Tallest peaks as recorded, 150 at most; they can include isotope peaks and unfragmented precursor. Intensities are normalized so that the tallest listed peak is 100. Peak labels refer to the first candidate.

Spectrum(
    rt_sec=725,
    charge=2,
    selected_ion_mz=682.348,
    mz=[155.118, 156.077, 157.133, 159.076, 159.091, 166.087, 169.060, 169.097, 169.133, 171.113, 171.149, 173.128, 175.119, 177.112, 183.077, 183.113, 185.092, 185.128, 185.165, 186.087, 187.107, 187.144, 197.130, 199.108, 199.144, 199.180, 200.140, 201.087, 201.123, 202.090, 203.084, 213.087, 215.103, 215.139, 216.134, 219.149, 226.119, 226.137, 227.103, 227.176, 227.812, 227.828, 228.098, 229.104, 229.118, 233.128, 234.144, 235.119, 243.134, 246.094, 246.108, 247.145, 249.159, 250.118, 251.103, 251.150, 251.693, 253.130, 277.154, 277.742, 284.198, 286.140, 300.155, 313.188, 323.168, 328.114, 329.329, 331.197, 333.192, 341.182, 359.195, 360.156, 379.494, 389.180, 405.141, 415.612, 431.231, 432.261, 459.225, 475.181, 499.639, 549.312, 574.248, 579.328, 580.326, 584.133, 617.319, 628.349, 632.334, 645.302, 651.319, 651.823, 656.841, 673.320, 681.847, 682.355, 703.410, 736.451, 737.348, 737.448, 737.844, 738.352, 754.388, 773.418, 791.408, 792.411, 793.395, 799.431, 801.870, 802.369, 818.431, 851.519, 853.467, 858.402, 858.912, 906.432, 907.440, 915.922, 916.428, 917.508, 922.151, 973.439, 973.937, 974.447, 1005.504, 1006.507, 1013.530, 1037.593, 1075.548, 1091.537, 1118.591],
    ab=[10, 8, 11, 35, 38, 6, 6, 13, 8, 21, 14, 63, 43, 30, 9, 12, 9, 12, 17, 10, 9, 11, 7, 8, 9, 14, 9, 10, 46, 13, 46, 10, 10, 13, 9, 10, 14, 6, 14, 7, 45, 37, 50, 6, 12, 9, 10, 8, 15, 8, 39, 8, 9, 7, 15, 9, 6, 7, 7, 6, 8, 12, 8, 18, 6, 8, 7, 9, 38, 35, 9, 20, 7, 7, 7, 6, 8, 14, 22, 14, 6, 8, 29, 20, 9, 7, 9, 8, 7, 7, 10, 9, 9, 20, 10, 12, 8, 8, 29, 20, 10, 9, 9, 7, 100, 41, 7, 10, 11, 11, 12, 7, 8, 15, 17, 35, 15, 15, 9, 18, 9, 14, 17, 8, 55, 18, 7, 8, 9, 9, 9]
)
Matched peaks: 333.192 (y2+) | 432.261 (y3+) | 579.328 (y4+) | 791.408 (y6+) | 906.432 (y7+) | 1005.504 (y8+) | 1118.591 (y9+) | 159.076 (b2+) | 246.108 (b3+) | 359.195 (b4+) | 228.098 (b3-H2O+) | 341.182 (b4-H2O+) | 331.197 (a4+) | 328.114 (int DPD) | 360.156 (int PDF) | 459.225 (int PDFV) | 475.181 (int DPDF) | 645.302 (int PDFVW) | 159.091 (imm. W) | 229.104 (b3-H2O+ iso1) | 792.411 (y6+ iso1) | 907.440 (y7+ iso1) | 1006.507 (y8+ iso1)
Possible identities: {"SASIVDPDFVWK": "very high"}
Modified residues: none
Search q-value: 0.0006

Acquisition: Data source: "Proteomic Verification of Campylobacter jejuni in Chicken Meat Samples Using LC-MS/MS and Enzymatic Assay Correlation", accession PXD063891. Digestion of the proteins employed trypsin. Instrument used: Orbitrap Exploris 240.